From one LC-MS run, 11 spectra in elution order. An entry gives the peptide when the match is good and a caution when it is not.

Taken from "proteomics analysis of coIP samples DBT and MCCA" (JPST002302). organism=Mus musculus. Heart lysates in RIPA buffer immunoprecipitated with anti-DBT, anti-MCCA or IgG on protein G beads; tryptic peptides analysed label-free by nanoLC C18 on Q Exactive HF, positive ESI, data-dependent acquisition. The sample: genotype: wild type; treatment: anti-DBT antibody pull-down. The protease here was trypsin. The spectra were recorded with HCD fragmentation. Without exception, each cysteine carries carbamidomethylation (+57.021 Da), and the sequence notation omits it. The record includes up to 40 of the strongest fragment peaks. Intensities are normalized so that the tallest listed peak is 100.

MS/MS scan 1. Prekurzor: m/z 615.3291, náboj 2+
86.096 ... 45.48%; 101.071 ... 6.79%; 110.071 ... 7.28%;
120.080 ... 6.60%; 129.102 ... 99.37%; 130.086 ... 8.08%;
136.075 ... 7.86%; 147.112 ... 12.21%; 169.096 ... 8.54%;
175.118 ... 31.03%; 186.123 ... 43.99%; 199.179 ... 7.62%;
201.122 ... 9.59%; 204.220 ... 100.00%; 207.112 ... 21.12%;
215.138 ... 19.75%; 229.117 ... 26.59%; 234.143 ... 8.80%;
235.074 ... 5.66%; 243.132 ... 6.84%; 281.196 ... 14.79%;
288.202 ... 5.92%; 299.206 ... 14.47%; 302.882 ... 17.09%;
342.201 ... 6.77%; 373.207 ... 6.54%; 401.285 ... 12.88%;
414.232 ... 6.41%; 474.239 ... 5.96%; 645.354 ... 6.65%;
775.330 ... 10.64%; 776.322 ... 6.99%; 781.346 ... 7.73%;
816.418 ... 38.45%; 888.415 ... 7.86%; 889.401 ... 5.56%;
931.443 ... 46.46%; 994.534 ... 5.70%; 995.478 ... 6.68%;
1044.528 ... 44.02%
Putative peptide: GKLDGNQ(+0.98)DLIR
Confidence in the match: very likely
Lower-ranked matches: GKLDGN(+0.98)QDLIR - long shot
Modifications: deamidation on Q7
Molecular formula: C51H88N16O19
Mass error: +2.0 ppm
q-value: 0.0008
Order not fixed by the main ion series: G1-K2, G5-N6, Q7-D8
Assignments (top candidate):
ion	m/z
y1	175.118
y2	288.202
y3	401.285
y5	645.354
y7	816.418
y8	931.443
y9	1044.528
b2	186.123
b3	299.206
b4	414.232
b2-NH3	169.096
b3-H2O	281.196
int. LD-CO	201.122
int. LD	229.117
int. DLI	342.201
immonium L/I	86.096

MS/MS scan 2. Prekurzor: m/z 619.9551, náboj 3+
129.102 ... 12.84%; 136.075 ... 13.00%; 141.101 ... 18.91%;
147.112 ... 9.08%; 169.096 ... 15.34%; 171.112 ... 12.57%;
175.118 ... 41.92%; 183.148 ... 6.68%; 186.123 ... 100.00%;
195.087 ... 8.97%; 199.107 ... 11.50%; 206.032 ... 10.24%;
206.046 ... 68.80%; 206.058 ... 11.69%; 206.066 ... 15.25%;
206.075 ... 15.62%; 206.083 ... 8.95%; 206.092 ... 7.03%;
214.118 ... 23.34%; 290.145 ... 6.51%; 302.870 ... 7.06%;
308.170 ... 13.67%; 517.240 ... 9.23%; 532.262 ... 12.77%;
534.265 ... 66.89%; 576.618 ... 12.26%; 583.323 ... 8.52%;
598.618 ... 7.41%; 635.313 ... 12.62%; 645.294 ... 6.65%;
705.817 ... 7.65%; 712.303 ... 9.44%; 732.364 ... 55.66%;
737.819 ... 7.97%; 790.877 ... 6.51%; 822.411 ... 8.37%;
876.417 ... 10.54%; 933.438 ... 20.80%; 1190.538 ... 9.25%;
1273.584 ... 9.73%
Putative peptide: NVLGHM(+15.99)QQ(+0.98)GGSPTPFDR
Confidence in the match: toss-up
Lower-ranked matches: NVLGHM(+15.99)Q(+0.98)QGGSPTPFDR - toss-up
Assignments (top candidate):
ion	m/z
y1	175.118
y2	290.145
y4	534.265
y5	635.313
y6	732.364
y8	876.417
y9	933.438
y11	1190.538
y13 2+	737.819
b2	214.118
y4-NH3	517.240
y12-CH4SO	1273.584
y13-CH4SO 2+	705.817
a2	186.123
prec-CH4SO 3+	598.618
int. LG	171.112
int. GH	195.087
int. PT	199.107
int. LGH	308.170

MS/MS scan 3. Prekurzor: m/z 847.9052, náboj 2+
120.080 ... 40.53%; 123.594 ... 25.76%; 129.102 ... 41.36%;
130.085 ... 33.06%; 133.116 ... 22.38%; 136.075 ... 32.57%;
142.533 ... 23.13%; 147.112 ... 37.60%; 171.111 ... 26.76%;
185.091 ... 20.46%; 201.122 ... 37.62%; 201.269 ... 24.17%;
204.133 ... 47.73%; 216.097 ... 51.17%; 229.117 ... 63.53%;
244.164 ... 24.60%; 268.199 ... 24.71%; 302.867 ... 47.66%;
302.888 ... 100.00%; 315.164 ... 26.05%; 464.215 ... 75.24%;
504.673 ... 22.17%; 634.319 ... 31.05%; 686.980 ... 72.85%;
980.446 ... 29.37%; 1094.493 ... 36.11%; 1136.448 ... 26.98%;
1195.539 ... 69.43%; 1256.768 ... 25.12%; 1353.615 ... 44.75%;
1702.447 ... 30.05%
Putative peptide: IDLGTTNSCVAVMEGK
Confidence in the match: near certain
Modifications: only the fixed ones
Molecular formula: C69H119N19O26S2
Mass error: -3.3 ppm
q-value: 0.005
Specificity: one end was not made by the enzyme
Order not fixed by the main ion series: I1-D2, G4-T5, S8-V10, A11-V12, M13-E14
Assignments:
ion	m/z
y1	147.112
y2	204.133
y4	464.215
y6	634.319
y9	980.446
y10	1094.493
y11	1195.539
y13	1353.615
b2	229.117
y1-H2O	129.102
y1-NH3	130.085
y3-H2O	315.164
a2	201.122
int. LG	171.111
int. TN	216.097

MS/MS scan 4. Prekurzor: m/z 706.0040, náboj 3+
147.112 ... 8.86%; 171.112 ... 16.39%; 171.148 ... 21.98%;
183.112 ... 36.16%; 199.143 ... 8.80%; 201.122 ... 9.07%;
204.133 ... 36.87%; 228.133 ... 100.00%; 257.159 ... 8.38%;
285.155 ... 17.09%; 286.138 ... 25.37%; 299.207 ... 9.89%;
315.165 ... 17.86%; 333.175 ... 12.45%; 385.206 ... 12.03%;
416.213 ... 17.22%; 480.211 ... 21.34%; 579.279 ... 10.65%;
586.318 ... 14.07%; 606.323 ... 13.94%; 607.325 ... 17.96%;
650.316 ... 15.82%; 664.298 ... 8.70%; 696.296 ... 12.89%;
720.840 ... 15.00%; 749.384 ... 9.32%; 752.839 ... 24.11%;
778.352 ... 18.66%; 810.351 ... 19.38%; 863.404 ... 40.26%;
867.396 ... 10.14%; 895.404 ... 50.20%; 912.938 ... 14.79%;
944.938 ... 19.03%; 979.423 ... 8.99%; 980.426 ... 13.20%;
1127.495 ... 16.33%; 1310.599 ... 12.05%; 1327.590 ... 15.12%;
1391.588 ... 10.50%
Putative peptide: unidentified

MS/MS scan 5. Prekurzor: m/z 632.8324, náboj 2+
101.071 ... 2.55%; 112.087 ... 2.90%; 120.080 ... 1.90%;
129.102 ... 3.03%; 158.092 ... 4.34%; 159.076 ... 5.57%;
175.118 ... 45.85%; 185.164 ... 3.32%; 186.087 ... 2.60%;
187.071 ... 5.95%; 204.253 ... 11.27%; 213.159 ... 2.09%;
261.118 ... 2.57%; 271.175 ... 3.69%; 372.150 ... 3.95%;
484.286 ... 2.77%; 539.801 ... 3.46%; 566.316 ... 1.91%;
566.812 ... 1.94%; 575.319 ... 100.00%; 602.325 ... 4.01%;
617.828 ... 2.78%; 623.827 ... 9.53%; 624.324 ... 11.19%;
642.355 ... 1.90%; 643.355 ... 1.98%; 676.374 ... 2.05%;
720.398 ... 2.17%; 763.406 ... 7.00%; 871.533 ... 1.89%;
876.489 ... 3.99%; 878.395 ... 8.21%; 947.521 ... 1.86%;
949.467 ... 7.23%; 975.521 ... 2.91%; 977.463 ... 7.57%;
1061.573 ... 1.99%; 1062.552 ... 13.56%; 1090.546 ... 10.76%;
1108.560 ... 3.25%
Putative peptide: unassigned

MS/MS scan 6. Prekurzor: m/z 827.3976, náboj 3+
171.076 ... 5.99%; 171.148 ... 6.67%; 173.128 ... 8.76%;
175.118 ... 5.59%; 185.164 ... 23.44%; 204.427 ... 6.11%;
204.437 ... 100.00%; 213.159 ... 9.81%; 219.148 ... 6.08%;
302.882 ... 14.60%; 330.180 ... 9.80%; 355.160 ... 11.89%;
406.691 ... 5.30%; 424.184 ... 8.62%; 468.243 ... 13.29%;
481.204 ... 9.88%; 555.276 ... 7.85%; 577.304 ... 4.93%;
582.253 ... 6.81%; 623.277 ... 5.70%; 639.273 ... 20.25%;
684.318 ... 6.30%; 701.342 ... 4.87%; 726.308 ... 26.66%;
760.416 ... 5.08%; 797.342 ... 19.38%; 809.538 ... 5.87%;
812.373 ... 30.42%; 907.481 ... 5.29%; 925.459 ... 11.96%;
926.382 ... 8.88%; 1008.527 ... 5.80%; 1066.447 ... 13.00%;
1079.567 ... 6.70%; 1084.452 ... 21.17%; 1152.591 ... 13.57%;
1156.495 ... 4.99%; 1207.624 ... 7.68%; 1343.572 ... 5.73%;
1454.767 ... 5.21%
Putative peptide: VIPAADLSEQISTAGTEASGTGNM(+31.99)K
Confidence in the match: toss-up
Assignments:
ion	m/z
y3	424.184
y4	481.204
y5	582.253
y6	639.273
y7	726.308
y8	797.342
y9	926.382
y11	1084.452
y14	1343.572
b2	213.159
y11-H2O	1066.447
b12-NH3	1207.624
a2	185.164
int. PAAD	355.160
int. PAADL	468.243
int. PAADLS	555.276

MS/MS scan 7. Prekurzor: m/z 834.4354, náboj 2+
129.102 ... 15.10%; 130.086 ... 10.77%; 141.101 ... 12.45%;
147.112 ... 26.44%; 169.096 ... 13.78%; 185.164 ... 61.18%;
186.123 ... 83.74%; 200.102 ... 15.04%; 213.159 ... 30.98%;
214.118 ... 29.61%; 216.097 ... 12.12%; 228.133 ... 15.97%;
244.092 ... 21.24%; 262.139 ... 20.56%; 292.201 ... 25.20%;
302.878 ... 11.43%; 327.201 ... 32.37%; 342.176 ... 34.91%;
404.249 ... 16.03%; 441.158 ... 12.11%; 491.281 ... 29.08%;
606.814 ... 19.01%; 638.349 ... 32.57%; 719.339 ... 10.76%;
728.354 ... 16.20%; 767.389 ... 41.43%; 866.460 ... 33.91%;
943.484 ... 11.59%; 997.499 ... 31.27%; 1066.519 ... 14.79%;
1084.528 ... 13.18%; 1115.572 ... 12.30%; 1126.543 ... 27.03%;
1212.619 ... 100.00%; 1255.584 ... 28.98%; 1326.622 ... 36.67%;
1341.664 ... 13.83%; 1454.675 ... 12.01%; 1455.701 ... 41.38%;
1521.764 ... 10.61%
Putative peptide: no confident match

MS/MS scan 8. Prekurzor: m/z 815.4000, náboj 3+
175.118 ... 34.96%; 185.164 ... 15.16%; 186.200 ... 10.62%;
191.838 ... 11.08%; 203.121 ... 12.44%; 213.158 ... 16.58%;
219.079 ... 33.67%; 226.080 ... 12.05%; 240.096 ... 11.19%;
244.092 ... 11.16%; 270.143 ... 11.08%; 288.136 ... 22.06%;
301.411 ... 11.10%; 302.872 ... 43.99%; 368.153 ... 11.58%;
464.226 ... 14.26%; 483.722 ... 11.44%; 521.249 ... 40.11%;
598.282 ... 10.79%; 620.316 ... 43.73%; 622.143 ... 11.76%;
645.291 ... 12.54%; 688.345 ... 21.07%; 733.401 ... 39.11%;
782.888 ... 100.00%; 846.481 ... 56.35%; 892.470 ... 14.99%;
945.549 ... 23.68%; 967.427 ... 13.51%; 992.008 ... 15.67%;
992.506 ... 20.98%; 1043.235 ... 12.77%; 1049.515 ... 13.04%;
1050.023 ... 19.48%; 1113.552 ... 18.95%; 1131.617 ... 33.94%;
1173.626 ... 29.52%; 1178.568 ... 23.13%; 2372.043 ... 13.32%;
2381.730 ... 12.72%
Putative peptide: AM(+15.99)QDAEVSKSDIGEVILVGGMTR + a sodium ion in place of a proton (+21.982 Da) (site open)
Confidence in the match: very likely
Assignments:
ion	m/z
y1	175.118
y4	464.226
y5	521.249
y6	620.316
y7	733.401
y8	846.481
y9	945.549
y11	1131.617
y19 2+	992.008
y20 2+	1049.515
y21 2+	1113.552
b2	219.079
y22-NH3 2+	1178.568
int. VI-CO	185.164
int. VI	213.158
int. QD	244.092
y19 2+ isotope	992.506
y20 2+ isotope	1050.023

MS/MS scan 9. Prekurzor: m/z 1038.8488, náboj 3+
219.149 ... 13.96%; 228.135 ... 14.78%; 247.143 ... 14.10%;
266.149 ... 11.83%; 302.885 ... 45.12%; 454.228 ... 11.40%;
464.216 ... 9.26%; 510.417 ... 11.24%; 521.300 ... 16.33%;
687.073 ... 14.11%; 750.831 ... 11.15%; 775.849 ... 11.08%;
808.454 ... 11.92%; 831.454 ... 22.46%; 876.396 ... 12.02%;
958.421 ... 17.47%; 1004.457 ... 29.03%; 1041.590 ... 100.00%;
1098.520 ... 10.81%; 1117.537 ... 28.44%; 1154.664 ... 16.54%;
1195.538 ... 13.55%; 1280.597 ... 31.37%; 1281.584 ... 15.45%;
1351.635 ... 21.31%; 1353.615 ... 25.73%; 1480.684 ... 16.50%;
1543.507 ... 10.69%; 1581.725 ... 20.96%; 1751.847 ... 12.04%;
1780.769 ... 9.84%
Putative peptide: RDYASEAIKGAVVGIDLGTTNSCVAVMEGK via the M+3 peak
Confidence in the match: toss-up
Assignments:
ion	m/z
y4	464.216
y11	1195.538
y13	1353.615
y15	1581.725
y17	1751.847
y8-NH3	876.396

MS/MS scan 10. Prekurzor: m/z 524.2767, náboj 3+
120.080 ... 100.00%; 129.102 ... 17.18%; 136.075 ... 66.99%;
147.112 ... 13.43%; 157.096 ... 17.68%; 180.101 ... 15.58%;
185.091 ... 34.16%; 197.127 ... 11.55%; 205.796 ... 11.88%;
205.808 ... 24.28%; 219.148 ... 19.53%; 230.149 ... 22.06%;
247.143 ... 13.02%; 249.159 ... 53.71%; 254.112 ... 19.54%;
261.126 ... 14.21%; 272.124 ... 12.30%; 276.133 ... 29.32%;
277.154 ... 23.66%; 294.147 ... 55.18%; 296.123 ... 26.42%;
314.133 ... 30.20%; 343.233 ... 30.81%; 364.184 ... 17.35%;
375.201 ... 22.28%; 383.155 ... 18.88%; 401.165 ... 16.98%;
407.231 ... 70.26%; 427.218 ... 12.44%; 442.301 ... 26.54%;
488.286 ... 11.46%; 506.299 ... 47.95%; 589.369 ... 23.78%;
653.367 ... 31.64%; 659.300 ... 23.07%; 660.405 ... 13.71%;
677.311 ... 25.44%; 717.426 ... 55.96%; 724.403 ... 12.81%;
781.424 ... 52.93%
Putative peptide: LYSPSQ(+0.98)IGAFVLM(+15.99)K
Confidence in the match: very likely
Modifications: deamidation on Q6 and oxidation on M13
Molecular formula: C73H115N15O21S
Mass error: -1.9 ppm
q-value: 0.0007
Order not fixed by the main ion series: L1-Y2, P4-Q6
Assignments:
ion	m/z
y1	147.112
y2	294.147
y3	407.231
y4	506.299
y5	653.367
y6	724.403
y7	781.424
b2	277.154
b3	364.184
b6	677.311
y1-H2O	129.102
y2-CH4SO	230.149
y3-CH4SO	343.233
y4-CH4SO	442.301
y4-H2O	488.286
y5-CH4SO	589.369
y6-CH4SO	660.405
y7-CH4SO	717.426
b6-H2O	659.300
a2	249.159
int. SP-CO	157.096
int. SP	185.091
int. FV-CO	219.148
int. FV	247.143
int. SPS-H2O	254.112
int. LM(+15.99)	261.126
int. SPS	272.124
int. GAF	276.133
int. PSQ(+0.98)-H2O	296.123
int. PSQ(+0.98)	314.133
int. GAFV	375.201
int. SPSQ(+0.98)	401.165
int. PSQ(+0.98)I	427.218
immonium F	120.080
immonium Y	136.075

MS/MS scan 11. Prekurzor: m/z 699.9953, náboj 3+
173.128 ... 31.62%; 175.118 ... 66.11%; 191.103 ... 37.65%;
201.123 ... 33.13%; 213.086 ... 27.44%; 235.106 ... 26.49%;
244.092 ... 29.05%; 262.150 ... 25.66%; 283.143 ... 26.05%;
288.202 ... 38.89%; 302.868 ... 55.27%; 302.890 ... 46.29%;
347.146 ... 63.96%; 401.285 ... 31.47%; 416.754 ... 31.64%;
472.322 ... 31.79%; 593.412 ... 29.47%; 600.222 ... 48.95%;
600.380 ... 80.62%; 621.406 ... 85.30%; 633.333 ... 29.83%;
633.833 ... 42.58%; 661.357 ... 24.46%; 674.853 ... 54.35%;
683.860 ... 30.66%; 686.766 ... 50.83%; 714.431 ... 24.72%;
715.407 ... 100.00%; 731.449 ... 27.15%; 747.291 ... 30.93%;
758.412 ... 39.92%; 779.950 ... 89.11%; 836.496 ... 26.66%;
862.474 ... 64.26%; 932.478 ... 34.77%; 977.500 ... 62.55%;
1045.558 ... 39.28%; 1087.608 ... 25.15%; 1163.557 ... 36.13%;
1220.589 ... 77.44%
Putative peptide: (+42.01)-STNGDTFLGGEDFDQALLR
Confidence in the match: likely
Assignments:
ion	m/z
y1	175.118
y2	288.202
y3	401.285
y4	472.322
y5	600.380
y6	715.407
y7	862.474
y8	977.500
y10	1163.557
y11	1220.589
b2-H2O	213.086
b6-H2O	600.222
b7-H2O	747.291
int. GGE	244.092